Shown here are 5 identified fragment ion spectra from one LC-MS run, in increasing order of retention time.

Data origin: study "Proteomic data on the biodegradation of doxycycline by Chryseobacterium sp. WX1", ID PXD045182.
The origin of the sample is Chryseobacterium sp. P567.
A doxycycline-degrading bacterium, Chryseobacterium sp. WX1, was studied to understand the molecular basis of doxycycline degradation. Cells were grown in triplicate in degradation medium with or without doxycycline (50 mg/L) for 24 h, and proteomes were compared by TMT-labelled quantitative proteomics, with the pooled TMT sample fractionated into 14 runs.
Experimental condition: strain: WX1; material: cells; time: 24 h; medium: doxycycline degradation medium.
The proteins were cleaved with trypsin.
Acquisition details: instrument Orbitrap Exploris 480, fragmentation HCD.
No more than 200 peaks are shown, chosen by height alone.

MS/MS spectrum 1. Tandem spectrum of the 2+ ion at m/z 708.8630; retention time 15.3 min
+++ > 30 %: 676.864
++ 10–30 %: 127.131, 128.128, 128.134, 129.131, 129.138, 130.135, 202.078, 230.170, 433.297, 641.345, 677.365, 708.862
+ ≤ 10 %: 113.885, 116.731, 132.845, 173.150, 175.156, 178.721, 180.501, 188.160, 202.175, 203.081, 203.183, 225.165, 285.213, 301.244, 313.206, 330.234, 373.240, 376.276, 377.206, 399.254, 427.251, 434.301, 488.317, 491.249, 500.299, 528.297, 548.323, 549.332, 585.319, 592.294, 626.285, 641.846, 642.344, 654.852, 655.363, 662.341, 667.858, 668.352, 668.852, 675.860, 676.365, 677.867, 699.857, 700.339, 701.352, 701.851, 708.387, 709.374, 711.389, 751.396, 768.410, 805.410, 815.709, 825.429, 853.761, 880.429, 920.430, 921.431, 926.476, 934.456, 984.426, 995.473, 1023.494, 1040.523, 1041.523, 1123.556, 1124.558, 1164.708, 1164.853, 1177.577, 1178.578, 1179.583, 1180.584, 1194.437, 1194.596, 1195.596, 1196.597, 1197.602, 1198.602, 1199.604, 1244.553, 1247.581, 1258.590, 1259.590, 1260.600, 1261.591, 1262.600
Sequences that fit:
1. [TMT6plex]-M[Oxidation]NTGGYDGK[TMT6plex] | 90%
Mods: a TMT 6/10/11-plex tag on the N-terminus, oxidation on M1 and a TMT 6/10/11-plex tag on K9 | Monoisotopic mass: 1415.7121 Da | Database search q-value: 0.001
Peak identities: [(127.131, "tag reporter"), (128.128, "tag reporter"), (128.134, "tag reporter"), (129.131, "tag reporter"), (129.138, "tag reporter"), (130.135, "tag reporter"), (230.170, "tag ion"), (376.276, "y1"), (377.206, "b1"), (427.251, "b2-CH4SO"), (433.297, "y2"), (434.301, "y2 M+1"), (491.249, "b2"), (528.297, "b3-CH4SO"), (548.323, "y3"), (585.319, "b4-CH4SO"), (592.294, "b3"), (642.344, "b5-CH4SO"), (676.864, "precursor-CH4SO^2"), (677.365, "precursor-CH4SO^2 M+1"), (677.867, "precursor-CH4SO^2 M+2"), (699.857, "precursor-H2O^2"), (708.862, "precursor^2"), (711.389, "y4"), (768.410, "y5"), (825.429, "y6"), (920.430, "b7-CH4SO"), (921.431, "b7-CH4SO M+1"), (926.476, "y7"), (984.426, "b7"), (1023.494, "y8-NH3"), (1040.523, "y8"), (1041.523, "y8 M+1")]

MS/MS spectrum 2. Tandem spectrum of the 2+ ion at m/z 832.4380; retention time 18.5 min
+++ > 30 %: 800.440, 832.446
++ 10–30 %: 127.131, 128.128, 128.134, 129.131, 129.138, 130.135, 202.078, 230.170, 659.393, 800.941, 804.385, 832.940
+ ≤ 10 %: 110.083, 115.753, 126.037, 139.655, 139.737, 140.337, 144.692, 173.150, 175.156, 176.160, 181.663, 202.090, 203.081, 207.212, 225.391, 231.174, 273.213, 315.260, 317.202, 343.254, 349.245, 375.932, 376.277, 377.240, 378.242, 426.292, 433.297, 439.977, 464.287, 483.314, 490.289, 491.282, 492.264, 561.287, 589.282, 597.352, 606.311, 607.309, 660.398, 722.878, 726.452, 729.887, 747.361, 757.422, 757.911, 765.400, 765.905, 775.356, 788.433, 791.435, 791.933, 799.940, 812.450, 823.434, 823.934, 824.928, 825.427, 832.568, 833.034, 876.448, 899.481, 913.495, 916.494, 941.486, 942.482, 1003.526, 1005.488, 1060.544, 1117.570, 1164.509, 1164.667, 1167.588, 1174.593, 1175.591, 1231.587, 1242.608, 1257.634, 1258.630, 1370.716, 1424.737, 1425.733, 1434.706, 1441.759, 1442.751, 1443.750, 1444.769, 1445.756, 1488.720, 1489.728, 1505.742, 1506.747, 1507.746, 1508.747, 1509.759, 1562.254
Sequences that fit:
1. [TMT6plex]-LM[Oxidation]GGGSQEPEGK[TMT6plex] | 99%
Mods: a TMT 6/10/11-plex tag on the N-terminus, oxidation on M2 and a TMT 6/10/11-plex tag on K12 | Monoisotopic mass: 1662.8653 Da | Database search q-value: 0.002
Peak identities: [(127.131, "tag reporter"), (128.128, "tag reporter"), (128.134, "tag reporter"), (129.131, "tag reporter"), (129.138, "tag reporter"), (130.135, "tag reporter"), (230.170, "tag ion"), (231.174, "tag ion M+1"), (315.260, "a1"), (343.254, "b1"), (376.277, "y1"), (426.292, "b2-CH4SO"), (433.297, "y2"), (483.314, "b3-CH4SO"), (490.289, "b2"), (597.352, "b5-CH4SO"), (659.393, "y4"), (660.398, "y4 M+1"), (788.433, "y5"), (800.440, "precursor-CH4SO^2"), (800.941, "precursor-CH4SO^2 M+1"), (812.450, "b7-CH4SO"), (823.434, "precursor-H2O^2"), (823.934, "precursor-H2O^2 M+1"), (832.446, "precursor^2"), (876.448, "b7"), (916.494, "y6"), (941.486, "b8-CH4SO"), (942.482, "b8-CH4SO M+1"), (1003.526, "y7"), (1005.488, "b8"), (1060.544, "y8"), (1117.570, "y9"), (1167.588, "b10-CH4SO"), (1174.593, "y10"), (1175.591, "y10 M+1"), (1231.587, "b10"), (1257.634, "y11-CH4SO"), (1258.630, "y11-CH4SO M+1")]

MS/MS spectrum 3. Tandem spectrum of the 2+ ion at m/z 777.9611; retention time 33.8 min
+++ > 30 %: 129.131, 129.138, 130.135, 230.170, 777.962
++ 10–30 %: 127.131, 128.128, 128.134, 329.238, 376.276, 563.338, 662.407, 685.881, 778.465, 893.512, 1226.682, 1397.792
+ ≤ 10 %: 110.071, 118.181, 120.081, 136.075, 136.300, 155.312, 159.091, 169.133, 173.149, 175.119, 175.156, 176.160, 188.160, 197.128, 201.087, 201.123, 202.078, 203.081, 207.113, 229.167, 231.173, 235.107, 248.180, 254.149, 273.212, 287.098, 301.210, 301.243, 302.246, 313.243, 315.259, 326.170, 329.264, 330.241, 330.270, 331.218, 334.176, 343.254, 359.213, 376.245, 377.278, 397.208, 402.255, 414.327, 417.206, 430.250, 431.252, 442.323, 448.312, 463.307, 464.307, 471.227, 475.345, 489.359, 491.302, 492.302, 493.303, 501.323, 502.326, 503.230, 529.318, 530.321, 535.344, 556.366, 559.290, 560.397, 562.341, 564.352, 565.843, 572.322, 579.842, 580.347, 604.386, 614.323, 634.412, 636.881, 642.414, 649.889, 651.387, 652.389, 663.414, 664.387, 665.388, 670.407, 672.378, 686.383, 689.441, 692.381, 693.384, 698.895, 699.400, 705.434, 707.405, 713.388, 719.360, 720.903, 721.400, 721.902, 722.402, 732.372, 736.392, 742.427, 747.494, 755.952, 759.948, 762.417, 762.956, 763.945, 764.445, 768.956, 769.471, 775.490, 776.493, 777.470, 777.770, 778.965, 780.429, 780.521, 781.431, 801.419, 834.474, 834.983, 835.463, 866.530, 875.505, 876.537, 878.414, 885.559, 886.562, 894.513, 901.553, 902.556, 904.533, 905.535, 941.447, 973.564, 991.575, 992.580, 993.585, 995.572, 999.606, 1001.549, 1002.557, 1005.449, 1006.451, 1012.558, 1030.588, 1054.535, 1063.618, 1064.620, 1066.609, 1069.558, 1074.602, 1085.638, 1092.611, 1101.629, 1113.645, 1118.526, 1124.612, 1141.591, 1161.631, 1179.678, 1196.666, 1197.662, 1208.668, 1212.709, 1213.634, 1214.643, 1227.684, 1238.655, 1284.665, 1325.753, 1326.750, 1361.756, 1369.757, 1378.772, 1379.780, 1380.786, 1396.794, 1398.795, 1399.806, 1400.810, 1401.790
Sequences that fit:
1. [TMT6plex]-VYAVLESTSK[TMT6plex] | 99%
Mods: a TMT 6/10/11-plex tag on the N-terminus and a TMT 6/10/11-plex tag on K10 | Monoisotopic mass: 1553.9071 Da | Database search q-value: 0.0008
Peak identities: [(127.131, "tag reporter"), (128.128, "tag reporter"), (128.134, "tag reporter"), (129.131, "tag reporter"), (129.138, "tag reporter"), (130.135, "tag reporter"), (136.075, "immonium Y"), (207.113, "internal-YA-CO"), (230.170, "tag ion"), (231.173, "tag ion M+1"), (235.107, "internal-YA"), (301.243, "a1"), (302.246, "a1 M+1"), (329.238, "b1"), (330.241, "b1 M+1"), (334.176, "internal-YAV"), (376.276, "y1"), (377.278, "y1 M+1"), (463.307, "y2"), (464.307, "y2 M+1"), (492.302, "b2"), (493.303, "b2 M+1"), (535.344, "a3"), (563.338, "b3"), (564.352, "y3"), (634.412, "a4"), (651.387, "y4"), (652.389, "y4 M+1"), (662.407, "b4"), (663.414, "b4 M+1"), (747.494, "a5"), (762.417, "y5-H2O"), (768.956, "precursor-H2O^2"), (775.490, "b5"), (776.493, "b5 M+1"), (777.962, "precursor^2"), (778.465, "precursor^2 M+1"), (778.965, "precursor^2 M+2"), (780.429, "y5"), (781.431, "y5 M+1"), (875.505, "y6-H2O"), (876.537, "a6"), (893.512, "y6"), (894.513, "y6 M+1"), (904.533, "b6"), (905.535, "b6 M+1"), (992.580, "y7"), (993.585, "y7 M+1"), (1063.618, "y8"), (1064.620, "a8"), (1074.602, "b8-H2O"), (1092.611, "b8"), (1161.631, "b9-H2O"), (1208.668, "y9-H2O"), (1226.682, "y9"), (1227.684, "y9 M+1")]

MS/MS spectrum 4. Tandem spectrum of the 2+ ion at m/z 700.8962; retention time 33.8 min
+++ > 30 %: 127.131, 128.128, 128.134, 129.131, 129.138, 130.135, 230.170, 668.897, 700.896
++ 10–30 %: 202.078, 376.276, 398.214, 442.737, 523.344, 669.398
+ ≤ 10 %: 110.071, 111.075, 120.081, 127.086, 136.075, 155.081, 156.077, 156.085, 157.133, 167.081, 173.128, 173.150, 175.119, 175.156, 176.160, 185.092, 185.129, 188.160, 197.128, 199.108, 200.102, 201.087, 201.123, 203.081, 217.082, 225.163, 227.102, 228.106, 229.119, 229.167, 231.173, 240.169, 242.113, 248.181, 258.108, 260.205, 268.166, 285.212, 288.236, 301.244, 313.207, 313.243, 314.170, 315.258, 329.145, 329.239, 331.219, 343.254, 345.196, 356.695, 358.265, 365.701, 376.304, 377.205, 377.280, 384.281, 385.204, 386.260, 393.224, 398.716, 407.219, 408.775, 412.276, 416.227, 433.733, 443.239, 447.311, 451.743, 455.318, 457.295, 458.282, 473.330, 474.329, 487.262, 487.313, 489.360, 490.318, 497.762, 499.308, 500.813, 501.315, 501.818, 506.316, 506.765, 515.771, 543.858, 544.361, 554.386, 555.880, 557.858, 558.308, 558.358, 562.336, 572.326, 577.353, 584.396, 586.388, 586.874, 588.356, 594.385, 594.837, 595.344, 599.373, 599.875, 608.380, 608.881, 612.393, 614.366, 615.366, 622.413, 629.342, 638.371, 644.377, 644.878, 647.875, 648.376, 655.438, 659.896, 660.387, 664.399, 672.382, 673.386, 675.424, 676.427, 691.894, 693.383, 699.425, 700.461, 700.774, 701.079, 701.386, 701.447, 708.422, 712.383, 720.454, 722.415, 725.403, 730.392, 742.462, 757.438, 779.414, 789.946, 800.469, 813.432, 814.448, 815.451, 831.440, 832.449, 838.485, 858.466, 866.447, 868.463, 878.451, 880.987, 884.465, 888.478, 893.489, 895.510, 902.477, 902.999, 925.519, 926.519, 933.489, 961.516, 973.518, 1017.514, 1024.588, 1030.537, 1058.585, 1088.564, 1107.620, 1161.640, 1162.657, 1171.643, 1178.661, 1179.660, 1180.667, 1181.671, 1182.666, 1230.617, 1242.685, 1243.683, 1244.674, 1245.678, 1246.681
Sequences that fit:
1. [TMT6plex]-M[Oxidation]VSLSDFK[TMT6plex] | 90%
Mods: a TMT 6/10/11-plex tag on the N-terminus, oxidation on M1 and a TMT 6/10/11-plex tag on K8 | Monoisotopic mass: 1399.7787 Da | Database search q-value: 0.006
Peak identities: [(120.081, "immonium F"), (127.131, "tag reporter"), (128.128, "tag reporter"), (128.134, "tag reporter"), (129.131, "tag reporter"), (129.138, "tag reporter"), (130.135, "tag reporter"), (230.170, "tag ion"), (231.173, "tag ion M+1"), (358.265, "y1-H2O"), (376.276, "y1"), (377.205, "b1"), (377.280, "y1 M+1"), (412.276, "b2-CH4SO"), (499.308, "b3-CH4SO"), (506.316, "y2-NH3"), (523.344, "y2"), (612.393, "b4-CH4SO"), (638.371, "y3"), (668.897, "precursor-CH4SO^2"), (669.398, "precursor-CH4SO^2 M+1"), (691.894, "precursor-H2O^2"), (699.425, "b5-CH4SO"), (700.896, "precursor^2"), (725.403, "y4"), (814.448, "b6-CH4SO"), (815.451, "b6-CH4SO M+1"), (838.485, "y5"), (878.451, "b6"), (925.519, "y6"), (926.519, "y6 M+1"), (961.516, "b7-CH4SO"), (1024.588, "y7")]

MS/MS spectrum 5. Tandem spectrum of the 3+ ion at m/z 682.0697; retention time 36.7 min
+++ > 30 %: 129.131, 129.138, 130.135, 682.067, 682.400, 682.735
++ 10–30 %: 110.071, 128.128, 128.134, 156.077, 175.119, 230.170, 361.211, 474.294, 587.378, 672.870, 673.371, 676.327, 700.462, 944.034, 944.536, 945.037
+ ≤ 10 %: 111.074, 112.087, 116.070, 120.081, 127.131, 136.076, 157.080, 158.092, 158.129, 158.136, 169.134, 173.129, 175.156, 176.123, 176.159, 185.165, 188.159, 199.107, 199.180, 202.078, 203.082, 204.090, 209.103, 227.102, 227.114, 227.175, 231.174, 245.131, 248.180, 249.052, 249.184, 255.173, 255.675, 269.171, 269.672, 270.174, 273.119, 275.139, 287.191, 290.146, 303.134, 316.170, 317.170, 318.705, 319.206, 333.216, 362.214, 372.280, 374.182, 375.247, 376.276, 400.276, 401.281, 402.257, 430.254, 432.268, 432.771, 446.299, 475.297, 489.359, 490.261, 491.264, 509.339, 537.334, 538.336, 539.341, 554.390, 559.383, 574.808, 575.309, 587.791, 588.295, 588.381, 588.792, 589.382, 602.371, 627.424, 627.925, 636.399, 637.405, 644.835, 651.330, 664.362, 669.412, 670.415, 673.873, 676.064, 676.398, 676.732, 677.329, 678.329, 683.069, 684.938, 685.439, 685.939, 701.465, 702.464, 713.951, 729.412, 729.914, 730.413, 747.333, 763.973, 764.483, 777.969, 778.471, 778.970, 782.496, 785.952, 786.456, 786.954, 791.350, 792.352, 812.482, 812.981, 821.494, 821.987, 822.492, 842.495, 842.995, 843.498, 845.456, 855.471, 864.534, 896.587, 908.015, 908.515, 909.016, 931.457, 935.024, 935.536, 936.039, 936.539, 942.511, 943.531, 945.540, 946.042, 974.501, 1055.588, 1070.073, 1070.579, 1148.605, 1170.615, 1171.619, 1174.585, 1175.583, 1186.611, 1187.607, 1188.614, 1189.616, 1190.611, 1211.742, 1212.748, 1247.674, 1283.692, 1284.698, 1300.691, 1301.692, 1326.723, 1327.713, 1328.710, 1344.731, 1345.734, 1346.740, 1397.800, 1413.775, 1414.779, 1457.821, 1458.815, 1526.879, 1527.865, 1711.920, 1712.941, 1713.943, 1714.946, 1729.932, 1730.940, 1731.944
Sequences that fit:
1. [TMT6plex]-MLIIPVK[TMT6plex]DGESIDR | 99%
Mods: a TMT 6/10/11-plex tag on the N-terminus and a TMT 6/10/11-plex tag on K7 | Monoisotopic mass: 2043.1804 Da | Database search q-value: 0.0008
Peak identities: [(112.087, "immonium R-NH3"), (127.131, "tag reporter"), (128.128, "tag reporter"), (128.134, "tag reporter"), (129.131, "tag reporter"), (129.138, "tag reporter"), (130.135, "tag reporter"), (158.092, "y1-NH3"), (175.119, "y1"), (176.123, "y1 M+1"), (199.180, "internal-LI-CO"), (227.175, "internal-LI"), (230.170, "tag ion"), (231.174, "tag ion M+1"), (273.119, "y2-NH3"), (290.146, "y2"), (333.216, "a1"), (361.211, "b1"), (362.214, "b1 M+1"), (446.299, "a2"), (474.294, "b2"), (475.297, "b2 M+1"), (490.261, "y4"), (491.264, "y4 M+1"), (554.390, "internal-PVK[TMT6plex]"), (559.383, "a3"), (574.808, "y8^2"), (575.309, "y8^2 M+1"), (587.378, "b3"), (588.381, "b3 M+1"), (589.382, "b3 M+2"), (627.424, "b7^2"), (627.925, "b7^2 M+1"), (664.362, "y10-NH3^2"), (669.412, "internal-PVK[TMT6plex]D"), (670.415, "internal-PVK[TMT6plex]D M+1"), (672.870, "y10^2"), (673.371, "y10^2 M+1"), (673.873, "y10^2 M+2"), (676.064, "precursor-H2O^3"), (676.327, "y6"), (676.398, "precursor-NH3^3"), (676.732, "precursor-NH3^3 M+1"), (677.329, "y6 M+1"), (678.329, "y6 M+2"), (682.067, "precursor^3"), (682.400, "precursor^3 M+1"), (682.735, "precursor^3 M+2"), (683.069, "precursor^3 M+3"), (684.938, "b8^2"), (685.439, "b8^2 M+1"), (685.939, "b8^2 M+2"), (700.462, "b4"), (701.465, "b4 M+1"), (702.464, "b4 M+2"), (729.412, "y11^2"), (729.914, "y11^2 M+1"), (730.413, "y11^2 M+2"), (777.969, "b10^2"), (778.471, "b10^2 M+1"), (778.970, "b10^2 M+2"), (785.952, "y12^2"), (786.456, "y12^2 M+1"), (786.954, "y12^2 M+2"), (791.350, "y7"), (792.352, "y7 M+1"), (812.482, "b11-H2O^2"), (812.981, "b11-H2O^2 M+1"), (842.495, "y13^2"), (842.995, "y13^2 M+1"), (843.498, "y13^2 M+2"), (855.471, "internal-PVK[TMT6plex]DGE"), (896.587, "b6"), (935.536, "b13^2"), (936.039, "b13^2 M+1"), (936.539, "b13^2 M+2"), (1148.605, "y8"), (1247.674, "y9"), (1326.723, "y10-H2O"), (1327.713, "y10-NH3"), (1328.710, "y10-NH3 M+1"), (1344.731, "y10"), (1345.734, "y10 M+1"), (1346.740, "y10 M+2"), (1457.821, "y11"), (1458.815, "y11 M+1")]